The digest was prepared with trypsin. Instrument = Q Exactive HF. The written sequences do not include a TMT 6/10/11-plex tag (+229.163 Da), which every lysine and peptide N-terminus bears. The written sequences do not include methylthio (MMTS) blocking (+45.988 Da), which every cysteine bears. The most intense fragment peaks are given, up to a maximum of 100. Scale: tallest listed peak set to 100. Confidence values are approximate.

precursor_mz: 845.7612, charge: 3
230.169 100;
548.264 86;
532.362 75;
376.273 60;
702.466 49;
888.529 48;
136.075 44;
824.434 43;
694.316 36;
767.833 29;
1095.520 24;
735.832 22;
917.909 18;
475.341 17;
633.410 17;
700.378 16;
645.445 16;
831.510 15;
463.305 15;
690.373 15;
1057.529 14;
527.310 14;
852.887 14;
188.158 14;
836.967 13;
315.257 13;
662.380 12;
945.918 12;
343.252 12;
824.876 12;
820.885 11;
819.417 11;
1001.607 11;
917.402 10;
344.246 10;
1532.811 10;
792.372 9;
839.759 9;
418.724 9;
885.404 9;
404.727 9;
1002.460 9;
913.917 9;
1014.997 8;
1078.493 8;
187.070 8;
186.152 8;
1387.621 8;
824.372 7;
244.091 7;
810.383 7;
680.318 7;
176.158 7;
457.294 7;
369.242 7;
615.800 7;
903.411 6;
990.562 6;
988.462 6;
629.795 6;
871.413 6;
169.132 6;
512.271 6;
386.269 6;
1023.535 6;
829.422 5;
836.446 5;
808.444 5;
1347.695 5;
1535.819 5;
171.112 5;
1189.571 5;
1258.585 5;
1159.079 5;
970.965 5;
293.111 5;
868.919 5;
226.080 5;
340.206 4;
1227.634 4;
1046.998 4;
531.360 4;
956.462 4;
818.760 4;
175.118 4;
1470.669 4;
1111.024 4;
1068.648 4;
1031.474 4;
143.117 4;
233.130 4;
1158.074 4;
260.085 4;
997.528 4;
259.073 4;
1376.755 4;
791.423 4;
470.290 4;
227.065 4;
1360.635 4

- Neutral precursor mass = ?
  By the relation M = (m/z − 1.00728) × 3, M is 2534.262 Da.

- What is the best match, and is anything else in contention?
    RTGYESGDYEM[+15.9949]LGEGLGVK (prob. 99%)

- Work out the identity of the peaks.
  376.273 y1 | 475.341 y2 | 532.362 y3 | 645.445 y4 | 702.466 y5 | 831.510 y6 | 888.529 y7 | 1001.607 y8 | 386.269 b1 | 836.446 b5 | 418.724 b5^2+ | 1095.520 b8 | 548.264 b8^2+ | 1258.585 b9 | 629.795 b9^2+ | 1387.621 b10 | 694.316 b10^2+ | 767.833 b11^2+ | 824.372 b12^2+ | 852.887 b13^2+ | 917.402 b14^2+ | 945.918 b15^2+ | 1002.460 b16^2+ | 1376.755 y11-64 | 470.290 b2-17 | 527.310 b3-17 | 690.373 b4-17 | 819.417 b5-17 | 1078.493 b8-17 | 1470.669 b11-64 | 808.444 a5 | 839.759 p-18^3+ | 143.117 int LG-28 | 171.112 int LG | 187.070 int GE | 226.080 int GEG-18 | 244.091 int GEG | 260.085 int SGD | 293.111 int YE | 136.075 Imm-Y | 230.169 intact tag | 824.876 b12^2+ isotope | 917.909 b14^2+ isotope

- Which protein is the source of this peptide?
  Dynactin subunit 2 (Dctn2, Q99KJ8, Mus musculus), residues 78 to 96; the same sequence is also encoded elsewhere (other genes: 1).

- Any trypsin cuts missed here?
  Cleavage was missed after R1, for a total of 1.